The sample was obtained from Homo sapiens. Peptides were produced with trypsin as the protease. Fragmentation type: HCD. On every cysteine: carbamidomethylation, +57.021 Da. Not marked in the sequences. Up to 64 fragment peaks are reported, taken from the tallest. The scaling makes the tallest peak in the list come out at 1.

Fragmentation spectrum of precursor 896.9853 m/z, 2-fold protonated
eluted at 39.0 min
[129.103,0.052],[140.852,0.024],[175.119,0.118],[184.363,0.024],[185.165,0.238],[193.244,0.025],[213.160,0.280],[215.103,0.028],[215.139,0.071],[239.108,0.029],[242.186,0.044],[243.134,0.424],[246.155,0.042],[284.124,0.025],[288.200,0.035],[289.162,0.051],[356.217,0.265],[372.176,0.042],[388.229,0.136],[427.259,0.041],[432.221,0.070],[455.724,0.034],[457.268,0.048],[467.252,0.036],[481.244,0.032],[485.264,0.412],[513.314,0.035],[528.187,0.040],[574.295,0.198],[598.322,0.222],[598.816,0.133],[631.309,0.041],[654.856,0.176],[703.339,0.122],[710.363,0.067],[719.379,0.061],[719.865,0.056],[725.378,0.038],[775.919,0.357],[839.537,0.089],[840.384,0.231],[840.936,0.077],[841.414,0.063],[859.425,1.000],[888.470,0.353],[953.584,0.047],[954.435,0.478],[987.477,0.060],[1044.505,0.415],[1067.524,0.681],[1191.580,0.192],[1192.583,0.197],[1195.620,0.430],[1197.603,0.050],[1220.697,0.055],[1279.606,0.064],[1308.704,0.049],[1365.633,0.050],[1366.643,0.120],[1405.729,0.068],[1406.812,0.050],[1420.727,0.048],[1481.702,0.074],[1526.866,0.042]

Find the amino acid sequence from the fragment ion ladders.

Precursor at m/z 896.9853 and 2+, hence neutral mass 1791.956 Da.

In the y series, reading runs from the C-terminus and begins at water plus a proton (19.018):
y1 175.119: +156.101 = R
y2 289.162: +114.043 = N
y3 388.229: +99.067 = V
y 574.295: +186.066 = a gap (could be W, or A + D, or E + G, in either order)
y 703.339: +129.044 = E
y 954.435: +251.096 = a gap (could be H + N, in either order)
y 1067.524: +113.089 = L/I
y 1195.620: +128.096 = K
y 1308.704: +113.084 = L/I
The gap from the last y ion to the whole peptide (MH+) is 484.26, which corresponds to unidentified residues

b ladder from the N-terminus, baseline proton = 1.007:
b2 243.134: +242.127 = a gap (could be E + L/I, or K + N, in either order)
b3 356.217: +113.083 = L/I
b4 485.264: +129.047 = E
b 1405.729: +920.465 = unidentified residues
The last b ion falls 369.22 short of MH+ minus water, which corresponds to unidentified residues

Combined: [242.127 Da]LELKL[251.096 Da]E[186.066 Da]VNR. These steps give only the mass of each gap. Mass does not tell L from I, so L stands for either.

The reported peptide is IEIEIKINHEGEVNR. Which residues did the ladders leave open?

242.127 Da is IE, whose residues add up to 242.127.
251.096 Da is NH, whose residues add up to 251.102.
186.066 Da is GE, whose residues add up to 186.064.
The peptide's calculated mass is 1791.948 Da.

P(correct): 0.99
Peak identities: y9 1067.52; y8 954.44; y10 1195.62; b2 243.13; b4 485.26; y13++ 775.92; precursor-NH3++ 888.47; b3 356.22; y10++ 598.32; y5 574.30; y11++ 654.86; y3 388.23; y6 703.34; y1 175.12; a2 215.14; b12 1405.73; y12-H2O++ 710.36; y12++ 719.38; y2 289.16; y11 1308.70; a4 457.27; y12-NH3 1420.73; int. IK 242.19; int. EIE 372.18; b4-H2O 467.25